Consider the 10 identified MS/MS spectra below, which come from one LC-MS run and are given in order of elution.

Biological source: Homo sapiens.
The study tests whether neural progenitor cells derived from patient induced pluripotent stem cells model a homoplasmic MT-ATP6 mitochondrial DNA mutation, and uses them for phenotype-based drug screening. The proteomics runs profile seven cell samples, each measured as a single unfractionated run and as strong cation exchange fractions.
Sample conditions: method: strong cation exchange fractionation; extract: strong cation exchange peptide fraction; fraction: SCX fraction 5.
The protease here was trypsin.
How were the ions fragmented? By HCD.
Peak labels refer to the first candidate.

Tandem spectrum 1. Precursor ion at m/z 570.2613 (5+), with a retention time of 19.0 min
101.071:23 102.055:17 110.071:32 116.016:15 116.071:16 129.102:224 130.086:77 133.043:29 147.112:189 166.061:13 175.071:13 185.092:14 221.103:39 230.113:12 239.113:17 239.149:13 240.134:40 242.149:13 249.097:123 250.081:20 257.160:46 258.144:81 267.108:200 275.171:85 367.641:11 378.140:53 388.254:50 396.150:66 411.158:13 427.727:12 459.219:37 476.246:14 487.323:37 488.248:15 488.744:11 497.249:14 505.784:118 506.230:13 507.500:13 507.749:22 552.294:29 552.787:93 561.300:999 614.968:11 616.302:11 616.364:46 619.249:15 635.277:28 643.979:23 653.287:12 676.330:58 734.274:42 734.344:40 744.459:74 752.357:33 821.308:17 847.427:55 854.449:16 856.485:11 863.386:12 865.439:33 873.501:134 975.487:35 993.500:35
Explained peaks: y1 +K = 147.112 | y7 = 854.449 | y7²⁺ = 427.727 | y16³⁺ = 614.968 | y17³⁺ +S = 643.979 | y18³⁺ +P = 676.330 | b5 = 459.219 | b5²⁺ = 230.113 | b6 +C(+57.02) = 619.249 | b7 +D = 734.274 | b7²⁺ = 367.641 | b8 +S = 821.308 | b8²⁺ = 411.158 | y1-H2O = 129.102 | y1-NH3 = 130.086 | imm Q = 101.071 | imm E = 102.055 | imm H = 110.071 | imm C(cam) = 133.043
Sequence: KSDGAC(+57.02)DSPSSDKENSSQIAQDHQKK
Estimated probability: 0.90
Mods: carbamidomethylation on C6
Precursor mass error: -1.3 ppm
Share of listed intensity explained: 23%
Source protein: Tyrosine-protein kinase BAZ1B (BAZ1B, Q9UIG0)
Precursor neutral mass: 2846.270 Da

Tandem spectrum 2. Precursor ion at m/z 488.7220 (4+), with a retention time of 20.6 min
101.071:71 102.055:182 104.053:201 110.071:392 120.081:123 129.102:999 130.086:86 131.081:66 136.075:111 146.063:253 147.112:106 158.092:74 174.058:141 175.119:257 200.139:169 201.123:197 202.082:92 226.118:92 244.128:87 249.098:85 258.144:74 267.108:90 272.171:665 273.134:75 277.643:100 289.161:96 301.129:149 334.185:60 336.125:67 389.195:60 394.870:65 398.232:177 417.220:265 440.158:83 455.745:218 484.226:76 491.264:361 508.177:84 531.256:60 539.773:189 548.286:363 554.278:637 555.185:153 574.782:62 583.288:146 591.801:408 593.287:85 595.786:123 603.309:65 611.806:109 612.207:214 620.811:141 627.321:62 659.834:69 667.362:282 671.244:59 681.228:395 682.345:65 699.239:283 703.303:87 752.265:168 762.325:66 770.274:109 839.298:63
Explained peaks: y1 +R = 175.119 | y2 +N = 289.161 | y3 +Q = 417.220 | y4 +H = 554.278 | y4²⁺ = 277.643 | y5 +I = 667.362 | y5²⁺ = 334.185 | y6²⁺ +K = 398.232 | y7²⁺ +D = 455.745 | y8²⁺ +A = 491.264 | y9²⁺ +N = 548.286 | y10²⁺ +S = 591.801 | y10³⁺ = 394.870 | y11²⁺ +A = 627.321 | y16³⁺ = 593.287 | y1-NH3 = 158.092 | y9-NH3²⁺ = 539.773 | y10-NH3²⁺ = 583.288 | precursor-H2O⁴⁺ = 484.226 | int. SN = 202.082 | int. DK = 244.128 | int. EH-H2O = 249.098 | int. EH = 267.108 | imm Q = 101.071 | imm E = 102.055 | imm M = 104.053 | imm H = 110.071
Sequence: (+43.01)-MEHNGSASNADKIHQNR
Estimated probability: 0.90
Mods: carbamylation on the N-terminus
Precursor mass error: -6.4 ppm
Share of listed intensity explained: 46%
Source protein: Caveolae-associated protein 4 (CAVIN4, Q5BKX8)
Precursor neutral mass: 1950.859 Da

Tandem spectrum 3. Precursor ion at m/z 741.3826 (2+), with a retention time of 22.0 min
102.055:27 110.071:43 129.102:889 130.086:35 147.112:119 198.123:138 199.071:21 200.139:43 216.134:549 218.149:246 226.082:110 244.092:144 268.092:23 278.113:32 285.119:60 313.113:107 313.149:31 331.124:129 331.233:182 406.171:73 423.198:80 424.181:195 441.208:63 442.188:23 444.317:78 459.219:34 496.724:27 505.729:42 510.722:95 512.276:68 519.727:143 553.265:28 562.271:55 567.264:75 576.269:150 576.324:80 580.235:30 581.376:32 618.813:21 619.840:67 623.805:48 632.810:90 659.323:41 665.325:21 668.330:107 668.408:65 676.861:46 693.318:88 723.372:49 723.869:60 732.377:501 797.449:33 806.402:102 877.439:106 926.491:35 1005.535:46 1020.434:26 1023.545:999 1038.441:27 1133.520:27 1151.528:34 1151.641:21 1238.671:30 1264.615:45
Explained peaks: y1 +K = 147.112 | y2 +A = 218.149 | y3 +L = 331.233 | y4 +L = 444.317 | y5 +H = 581.376 | y6 +S = 668.408 | y7 +E = 797.449 | y8 +E = 926.491 | y9 +P = 1023.545 | y9²⁺ = 512.276 | y10 +K = 1151.641 | y10²⁺ = 576.324 | y11 +S = 1238.671 | y11²⁺ = 619.840 | y12²⁺ +N = 676.861 | b2 +EN = 244.092 | b3 +S = 331.124 | b4 +K = 459.219 | b9 = 1038.441 | b9²⁺ = 519.727 | b10 +L = 1151.528 | b10²⁺ = 576.269 | b11 +L = 1264.615 | b11²⁺ = 632.810 | b12²⁺ +A = 668.330 | y1-H2O = 129.102 | y1-NH3 = 130.086 | y2-H2O = 200.139 | y9-H2O = 1005.535 | b2-H2O = 226.082 | b3-H2O = 313.113 | b4-H2O = 441.208 | b4-NH3 = 442.188 | b9-H2O = 1020.434 | b9-H2O²⁺ = 510.722 | b10-H2O = 1133.520 | b10-H2O²⁺ = 567.264 | b11-H2O²⁺ = 623.805 | b12-H2O²⁺ = 659.323 | a1 = 102.055 | precursor-H2O²⁺ = 732.377 | int. SK-H2O = 198.123 | int. SK = 216.134 | int. PEESH = 580.235 | int. PEESHL = 693.318 | imm H = 110.071
Sequence: ENSKPEESHLLAK
Estimated probability: 0.99
Mods: none
Precursor mass error: -1.0 ppm
Share of listed intensity explained: 85%
Source protein: Proenkephalin-A (PENK, P01210)
Precursor neutral mass: 1480.751 Da

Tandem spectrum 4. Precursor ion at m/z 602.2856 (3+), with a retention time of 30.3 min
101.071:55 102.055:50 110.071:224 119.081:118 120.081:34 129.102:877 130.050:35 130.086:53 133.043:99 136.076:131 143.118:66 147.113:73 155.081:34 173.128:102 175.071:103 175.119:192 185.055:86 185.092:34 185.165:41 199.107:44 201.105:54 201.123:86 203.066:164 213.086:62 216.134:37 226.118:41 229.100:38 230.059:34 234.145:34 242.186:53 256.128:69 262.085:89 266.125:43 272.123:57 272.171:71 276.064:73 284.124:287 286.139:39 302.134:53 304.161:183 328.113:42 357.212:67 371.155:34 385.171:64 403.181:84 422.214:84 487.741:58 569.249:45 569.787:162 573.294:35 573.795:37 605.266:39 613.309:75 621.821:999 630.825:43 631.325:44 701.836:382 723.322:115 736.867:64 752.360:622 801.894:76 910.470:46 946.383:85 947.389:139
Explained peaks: y1 +R = 175.119 | y2 +P = 272.171 | y10²⁺ = 573.294 | y11²⁺ +P = 621.821 | y12²⁺ +C(+57.02) = 701.836 | y13²⁺ +T = 752.360 | y14²⁺ +V = 801.894 | b2 +DS = 203.066 | b3 +V = 302.134 | b4 +T = 403.181 | y11-NH3²⁺ = 613.309 | b2-H2O = 185.055 | b3-H2O = 284.124 | b4-H2O = 385.171 | a2 = 175.071 | int. VT-CO = 173.128 | int. PT = 199.107 | int. VT = 201.123 | int. TC(+57.02) = 262.085 | imm Q = 101.071 | imm C(cam) = 133.043 | y10²⁺ iso1 = 573.795
Sequence: DSVTC(+57.02)PTC(+57.02)QGTGRIPR
Estimated probability: 0.90
Mods: carbamidomethylation on C5 and carbamidomethylation on C8
Precursor mass error: -0.3 ppm
Share of listed intensity explained: 51%
Source protein: Transmembrane protein 106B (TMEM106B, Q9NUM4)
Precursor neutral mass: 1803.835 Da

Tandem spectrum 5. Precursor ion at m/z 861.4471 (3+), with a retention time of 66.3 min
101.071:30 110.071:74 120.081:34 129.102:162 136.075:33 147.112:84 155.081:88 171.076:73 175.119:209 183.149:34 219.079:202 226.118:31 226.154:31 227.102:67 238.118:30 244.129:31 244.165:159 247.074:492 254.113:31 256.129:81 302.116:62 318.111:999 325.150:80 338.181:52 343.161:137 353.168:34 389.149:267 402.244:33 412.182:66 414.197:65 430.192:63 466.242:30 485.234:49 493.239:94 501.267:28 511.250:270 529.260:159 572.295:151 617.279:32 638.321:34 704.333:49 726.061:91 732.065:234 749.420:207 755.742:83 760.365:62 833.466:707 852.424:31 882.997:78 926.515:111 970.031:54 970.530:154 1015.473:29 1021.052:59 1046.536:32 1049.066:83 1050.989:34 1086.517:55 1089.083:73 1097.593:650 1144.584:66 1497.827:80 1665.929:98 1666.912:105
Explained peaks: y1 +R = 175.119 | y14 = 1497.827 | y14²⁺ = 749.420 | y16 +PA = 1665.929 | y16²⁺ = 833.466 | y17²⁺ +V = 882.997 | y18²⁺ +S = 926.515 | y19²⁺ +S = 970.031 | y21²⁺ +GT = 1049.066 | y22²⁺ +P = 1097.593 | y23³⁺ +A = 755.742 | b2 +DM = 247.074 | b3 +A = 318.111 | b4 +A = 389.149 | y22-NH3²⁺ = 1089.083 | a2 = 219.079 | int. PG = 155.081 | int. APG = 226.118 | int. PGT-H2O = 238.118 | int. PGT = 256.129 | int. PGTS = 343.161 | int. PGTSS = 430.192 | int. PGTSSV = 529.260
Sequence: DMAAPGTSSVPAPTAGNAEKLEIAKR
Estimated probability: 0.90
Mods: none
Precursor mass error: +1.0 ppm
Share of listed intensity explained: 63%
Source protein: Probable ATP-dependent RNA helicase DDX46 (DDX46, Q7L014)
Precursor neutral mass: 2581.319 Da

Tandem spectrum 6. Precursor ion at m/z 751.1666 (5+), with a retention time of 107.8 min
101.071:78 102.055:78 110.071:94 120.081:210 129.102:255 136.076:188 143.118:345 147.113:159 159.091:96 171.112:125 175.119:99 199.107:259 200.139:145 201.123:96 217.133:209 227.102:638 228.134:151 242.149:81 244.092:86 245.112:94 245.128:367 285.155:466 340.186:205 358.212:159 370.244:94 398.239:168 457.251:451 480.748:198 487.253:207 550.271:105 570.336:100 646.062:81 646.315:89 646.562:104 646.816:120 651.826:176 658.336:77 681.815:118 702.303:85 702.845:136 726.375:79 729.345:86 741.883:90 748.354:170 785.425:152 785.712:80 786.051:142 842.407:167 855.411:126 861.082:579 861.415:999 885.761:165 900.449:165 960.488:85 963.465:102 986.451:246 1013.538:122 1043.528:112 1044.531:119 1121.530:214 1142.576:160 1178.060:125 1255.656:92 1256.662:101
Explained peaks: y1 +K = 147.113 | y6 = 726.375 | y8 +PH = 960.488 | y8²⁺ = 480.748 | y12²⁺ = 681.815 | y15²⁺ +ALH = 842.407 | y17²⁺ +EI = 963.465 | y20²⁺ +GMQ = 1121.530 | y21²⁺ +I = 1178.060 | y21³⁺ = 785.712 | y23³⁺ +PE = 861.082 | b2 +GI = 171.112 | b3 +N = 285.155 | b4 +L = 398.239 | b10 = 986.451 | y1-H2O = 129.102 | a2 = 143.118 | a4 = 370.244 | int. PEI = 340.186 | imm Q = 101.071 | imm E = 102.055 | imm H = 110.071 | y21³⁺ iso1 = 786.051 | y23³⁺ iso1 = 861.415
Sequence: GINLSSGDQNLAPEIGMQEIALHSGEEPHAEEHLK via the M+1 peak
Estimated probability: 0.90
Mods: none
Share of listed intensity explained: 45%
Source protein: Protein SON (SON, P18583)
Precursor neutral mass: 3750.797 Da (M+1 peak)

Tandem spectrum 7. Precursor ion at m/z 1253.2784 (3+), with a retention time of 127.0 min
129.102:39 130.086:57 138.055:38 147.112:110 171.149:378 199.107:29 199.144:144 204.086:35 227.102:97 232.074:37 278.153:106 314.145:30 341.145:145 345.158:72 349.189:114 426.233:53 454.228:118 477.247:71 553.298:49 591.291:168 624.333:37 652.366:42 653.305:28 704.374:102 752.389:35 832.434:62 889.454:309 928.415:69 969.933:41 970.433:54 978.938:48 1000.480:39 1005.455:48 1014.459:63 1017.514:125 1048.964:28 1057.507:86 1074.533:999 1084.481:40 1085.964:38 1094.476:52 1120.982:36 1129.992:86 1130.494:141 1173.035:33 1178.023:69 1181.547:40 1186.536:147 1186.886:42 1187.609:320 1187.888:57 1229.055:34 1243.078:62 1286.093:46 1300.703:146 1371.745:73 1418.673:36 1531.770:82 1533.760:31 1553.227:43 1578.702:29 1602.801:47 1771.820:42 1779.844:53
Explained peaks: y1 +K = 147.112 | y2 +M = 278.153 | y3 +A = 349.189 | y4 +Q = 477.247 | y5 +N = 591.291 | y6 +L = 704.374 | y7 +Q = 832.434 | y8 +G = 889.454 | y9 +Q = 1017.514 | y10 +G = 1074.533 | y11 +I = 1187.609 | y12 +L = 1300.703 | y13 +A = 1371.745 | y14 +C(+57.02) = 1531.770 | y15 +A = 1602.801 | y28²⁺ = 1553.227 | y32²⁺ = 1779.844 | b2 +VV = 199.144 | b6 = 652.366 | b22²⁺ = 1229.055 | y1-H2O = 129.102 | y1-NH3 = 130.086 | y9-NH3 = 1000.480 | y10-NH3 = 1057.507 | a2 = 171.149 | int. PE-CO = 199.107 | int. PE = 227.102 | int. AC(+57.02) = 232.074 | int. QGQ = 314.145 | int. PEN = 341.145 | int. C(+57.02)AL = 345.158 | int. PENL = 454.228 | int. PENLGL = 624.333
Sequence: VVPENLGLQEGTHELC(+57.02)YNTAC(+57.02)ALIGQGQLNQAMK via the M+1 peak
Estimated probability: 0.90
Mods: carbamidomethylation on C16 and carbamidomethylation on C21
Share of listed intensity explained: 73%
Source protein: Signal recognition particle subunit SRP72 (SRP72, O76094)
Precursor neutral mass: 3756.813 Da (M+1 peak)

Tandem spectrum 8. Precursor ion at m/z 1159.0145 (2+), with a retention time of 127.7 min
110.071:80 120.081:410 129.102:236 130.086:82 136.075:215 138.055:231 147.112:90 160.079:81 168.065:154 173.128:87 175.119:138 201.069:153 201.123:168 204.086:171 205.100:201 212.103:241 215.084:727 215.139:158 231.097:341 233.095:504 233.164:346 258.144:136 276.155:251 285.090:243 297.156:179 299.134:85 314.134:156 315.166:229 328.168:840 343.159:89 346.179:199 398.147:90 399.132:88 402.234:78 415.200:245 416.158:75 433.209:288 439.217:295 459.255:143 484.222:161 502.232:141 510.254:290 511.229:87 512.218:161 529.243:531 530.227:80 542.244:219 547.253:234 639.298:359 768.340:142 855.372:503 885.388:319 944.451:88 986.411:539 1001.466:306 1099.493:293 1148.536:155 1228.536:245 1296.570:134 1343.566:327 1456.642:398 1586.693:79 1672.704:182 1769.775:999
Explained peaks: y1 +K = 147.112 | y2 +E = 276.155 | y3 +Y = 439.217 | y4 +A = 510.254 | y5 +E = 639.298 | y6 +E = 768.340 | y7 +S = 855.372 | y8 +M = 986.411 | y9 +L = 1099.493 | y10 +E = 1228.536 | y11 +D = 1343.566 | y12 +L = 1456.642 | y14 +SE = 1672.704 | y15 +P = 1769.775 | y15²⁺ = 885.388 | b2 +MT = 233.095 | b3 +L = 346.179 | b4 +S = 433.209 | b5 +N = 547.253 | y1-H2O = 129.102 | y1-NH3 = 130.086 | y2-H2O = 258.144 | b2-H2O = 215.084 | b3-H2O = 328.168 | b4-H2O = 415.200 | b5-H2O = 529.243 | b5-NH3 = 530.227 | a2 = 205.100 | int. LS-CO = 173.128 | int. LS = 201.123 | int. NP = 212.103 | int. TL = 215.139 | int. LSN-H2O = 297.156 | int. SNP = 299.134 | int. PSE = 314.134 | int. LSN = 315.166 | int. PSELD = 542.244 | imm Y = 136.075
Sequence: MTLSNPSELDELMSEEAYEK via the M+1 peak
Estimated probability: 0.90
Mods: none
Share of listed intensity explained: 73%
Source protein: Glycine cleavage system H protein, mitochondrial (GCSH, P23434)
Precursor neutral mass: 2316.014 Da (M+1 peak)

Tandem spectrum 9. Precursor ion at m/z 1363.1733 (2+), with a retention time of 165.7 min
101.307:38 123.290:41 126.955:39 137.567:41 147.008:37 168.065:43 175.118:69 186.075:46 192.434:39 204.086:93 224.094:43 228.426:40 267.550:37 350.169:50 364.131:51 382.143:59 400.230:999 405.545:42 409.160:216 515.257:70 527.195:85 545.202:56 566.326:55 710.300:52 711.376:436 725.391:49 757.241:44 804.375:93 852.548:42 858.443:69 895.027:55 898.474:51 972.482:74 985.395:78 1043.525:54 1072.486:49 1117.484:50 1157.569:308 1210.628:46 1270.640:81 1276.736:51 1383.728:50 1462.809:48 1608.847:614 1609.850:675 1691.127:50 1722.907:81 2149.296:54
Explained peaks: y1 +R = 175.118 | y3 +PQ = 400.230 | y4 +D = 515.257 | y6 +PV = 711.376 | y7 +F = 858.443 | y8 +N = 972.482 | y9 +A = 1043.525 | y10 +N = 1157.569 | y11 +I = 1270.640 | y12 +L = 1383.728 | y14 +PQ = 1608.847 | b3 +MYS = 382.143 | b4 +Y = 545.202 | b3-H2O = 364.131 | b4-H2O = 527.195 | b8-H2O = 985.395 | int. SYV = 350.169 | int. PQLIN = 566.326 | y14 iso1 = 1609.850
Sequence: MYSYVTEELPQLINANFPVDPQR via the M+1 peak
Estimated probability: 0.90
Mods: none
Share of listed intensity explained: 71%
Source protein: S-formylglutathione hydrolase (ESD, P10768)
Precursor neutral mass: 2724.332 Da (M+1 peak)

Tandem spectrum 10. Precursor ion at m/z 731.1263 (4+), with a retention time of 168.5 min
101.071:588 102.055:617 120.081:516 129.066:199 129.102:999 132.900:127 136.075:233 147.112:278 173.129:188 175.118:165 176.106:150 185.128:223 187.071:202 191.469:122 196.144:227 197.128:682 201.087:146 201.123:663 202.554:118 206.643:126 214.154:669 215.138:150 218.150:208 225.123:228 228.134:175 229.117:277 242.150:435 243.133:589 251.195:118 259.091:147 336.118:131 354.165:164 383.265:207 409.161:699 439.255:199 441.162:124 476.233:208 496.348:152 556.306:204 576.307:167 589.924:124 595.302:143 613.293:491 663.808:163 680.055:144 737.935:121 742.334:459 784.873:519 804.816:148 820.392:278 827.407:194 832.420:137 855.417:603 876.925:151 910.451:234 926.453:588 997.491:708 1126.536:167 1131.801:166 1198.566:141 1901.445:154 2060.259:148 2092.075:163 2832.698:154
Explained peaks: y1 +K = 147.112 | y2 +A = 218.150 | y4 +EE = 476.233 | y5 +H = 613.293 | y6 +E = 742.334 | y7 +L = 855.417 | y8 +A = 926.453 | y9 +A = 997.491 | y10 +E = 1126.536 | y12²⁺ +EA = 663.808 | y14²⁺ +LE = 784.873 | y15²⁺ +A = 820.392 | y16²⁺ +L = 876.925 | b2 +QI = 242.150 | y1-H2O = 129.102 | y2-NH3 = 201.123 | b2-NH3 = 225.123 | b3-NH3 = 354.165 | b5-H2O = 595.302 | b8-NH3 = 910.451 | a1 = 101.071 | a2 = 214.154 | int. LA = 185.128 | int. AD = 187.071 | int. EA = 201.087 | int. IE-CO = 215.138 | int. DI = 229.117 | int. IE = 243.133 | int. EE = 259.091 | imm E = 102.055
Sequence: QIELEKADIQLALEEAEAALEHEEAK via the M+1 peak
Estimated probability: 0.90
Mods: none
Share of listed intensity explained: 62%
Source protein: Myosin-3 (MYH3, P11055)
Precursor neutral mass: 2920.476 Da (M+1 peak)